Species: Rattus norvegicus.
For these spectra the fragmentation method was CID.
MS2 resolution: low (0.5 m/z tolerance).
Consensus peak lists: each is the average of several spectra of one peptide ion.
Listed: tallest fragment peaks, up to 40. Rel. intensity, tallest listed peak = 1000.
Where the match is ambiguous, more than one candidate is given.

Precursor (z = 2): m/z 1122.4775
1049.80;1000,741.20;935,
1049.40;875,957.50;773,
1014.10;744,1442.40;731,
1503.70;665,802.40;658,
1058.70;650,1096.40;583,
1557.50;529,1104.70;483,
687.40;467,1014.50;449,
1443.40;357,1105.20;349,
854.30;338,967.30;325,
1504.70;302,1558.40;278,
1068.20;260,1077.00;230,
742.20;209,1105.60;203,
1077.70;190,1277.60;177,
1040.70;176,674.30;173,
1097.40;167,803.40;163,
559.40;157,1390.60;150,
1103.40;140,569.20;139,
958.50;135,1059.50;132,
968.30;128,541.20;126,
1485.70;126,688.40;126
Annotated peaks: 541.20 is a4 | 569.20 is b4 | 687.40 is y6 | 688.40 is y6 iso1 | 741.20 is b6 | 742.20 is b6 iso1 | 802.40 is y7 | 803.40 is y7 iso1 | 854.30 is b7 | 957.50 is b16++ | 967.30 is b8 | 968.30 is b8 iso1 | 1014.10 is b17++ | 1049.40 is b18++ | 1096.40 is b9 | 1097.40 is b9 iso1 | 1277.60 is y11 | 1390.60 is y12 | 1442.40 is b12 | 1443.40 is b12 iso1 | 1485.70 is y13-H2O | 1503.70 is y13 | 1504.70 is y13 iso1 | 1557.50 is b13 | 1558.40 is b13 iso1
Best match: E(-18.01)C(+57.02)C(+57.02)HGDLLEC(+57.02)ADDRAELAK
Confidence: very strong
Lower-ranked matches: none
Modifications: cyclisation to pyroglutamate on E1, carbamidomethylation on C2, carbamidomethylation on C3 and carbamidomethylation on C10 | Formula: C89H142N28O34S3 | Calculated monoisotopic mass: 2242.9405 Da | Share of listed intensity explained: 68% | Protein: Albumin (Alb, P02770) | Residues: 268-286 | Protein's organism: Rattus norvegicus